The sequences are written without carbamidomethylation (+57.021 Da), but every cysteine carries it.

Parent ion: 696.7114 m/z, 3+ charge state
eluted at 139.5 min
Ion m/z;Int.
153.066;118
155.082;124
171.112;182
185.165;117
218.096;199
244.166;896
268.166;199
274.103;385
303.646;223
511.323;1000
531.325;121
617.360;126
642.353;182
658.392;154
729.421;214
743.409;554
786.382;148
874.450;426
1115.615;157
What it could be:
1) LGAGFIVALTGDVMTMPGLPK, 0.90
Monoisotopic mass: 2087.1159 Da
Mass error: -1.7 ppm
Protein: Formate--tetrahydrofolate ligase (fhs, Q59925)
Residues: 517-537
Taxon: Streptococcus mutans
Measured neutral mass: 2087.112 Da
What each peak is:
ion	m/z
y2	244.166
y5	511.323
y6	642.353
y7	743.409
y8	874.450
b2	171.112
b7	658.392
b8	729.421
b12	1115.615
int. PG	155.082
int. PGL	268.166
int. TGD	274.103

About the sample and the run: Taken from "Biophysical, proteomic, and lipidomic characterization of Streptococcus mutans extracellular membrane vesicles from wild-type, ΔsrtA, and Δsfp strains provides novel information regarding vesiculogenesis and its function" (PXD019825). The sample material stems from Streptococcus mutans serotype C. Recorded for this sample: material: cytoplasmic membrane; medium: Terleckyj defined medium; genotype: sfp deletion. Peptides were produced with trypsin as the protease. Spectra were acquired on Q Exactive HF.